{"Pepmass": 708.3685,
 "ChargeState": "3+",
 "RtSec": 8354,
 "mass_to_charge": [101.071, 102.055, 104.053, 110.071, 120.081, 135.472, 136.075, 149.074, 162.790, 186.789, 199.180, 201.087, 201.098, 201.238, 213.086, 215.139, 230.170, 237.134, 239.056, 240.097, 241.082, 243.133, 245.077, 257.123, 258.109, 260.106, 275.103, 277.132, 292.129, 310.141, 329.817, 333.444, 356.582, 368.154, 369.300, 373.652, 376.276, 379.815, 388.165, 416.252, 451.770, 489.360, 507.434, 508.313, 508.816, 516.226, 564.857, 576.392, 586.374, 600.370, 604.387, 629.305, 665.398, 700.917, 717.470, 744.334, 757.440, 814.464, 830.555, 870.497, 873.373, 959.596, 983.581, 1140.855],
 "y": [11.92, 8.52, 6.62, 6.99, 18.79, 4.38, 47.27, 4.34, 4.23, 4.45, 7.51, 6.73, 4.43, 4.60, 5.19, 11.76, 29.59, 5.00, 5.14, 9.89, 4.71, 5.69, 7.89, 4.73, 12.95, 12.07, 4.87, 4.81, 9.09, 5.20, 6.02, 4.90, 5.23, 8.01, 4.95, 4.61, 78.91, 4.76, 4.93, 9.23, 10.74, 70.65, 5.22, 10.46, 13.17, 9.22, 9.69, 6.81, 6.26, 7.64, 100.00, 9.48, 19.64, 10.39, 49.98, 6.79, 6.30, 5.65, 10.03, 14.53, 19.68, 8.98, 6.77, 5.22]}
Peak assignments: imm. Q (101.071), imm. E (102.055), imm. M (104.053), imm. Y (136.075), int(EL-CO) (215.139), cleaved tag (230.170), int(QE-H2O) (240.097), int(EL) (243.133), int(DE) (245.077), int(QQ) (257.123), int(QE) (258.109), b2 (260.106), int(YQ) (292.129), y1 (376.276), b3 (388.165), y2 (489.360), b4 (516.226), y3-H2O (586.374), y3 (604.387), b5 (629.305), y4 (717.470), b6 (744.334), y5 (830.555), b7 (873.373), y6 (959.596)
Plausible peptides: {"MQQQLDEYQELLDIK[+229.1629]": 0.99}
PTMs: a TMT 6/10/11-plex tag on K15; Chemical formula: C90[13C]4H152N21[15N]O31S; Calculated mass: 2122.0819 Da; Backbone bonds with an ion: 12 of 14; Residues whose order the peaks leave open: M1-Q2, Y8-Q9

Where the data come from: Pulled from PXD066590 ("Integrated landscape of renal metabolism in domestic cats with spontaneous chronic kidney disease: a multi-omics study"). The biological source of the sample is Felis catus. The sample: material: kidney medulla. Digested with trypsin. The instrument in this experiment was Orbitrap Fusion Lumos.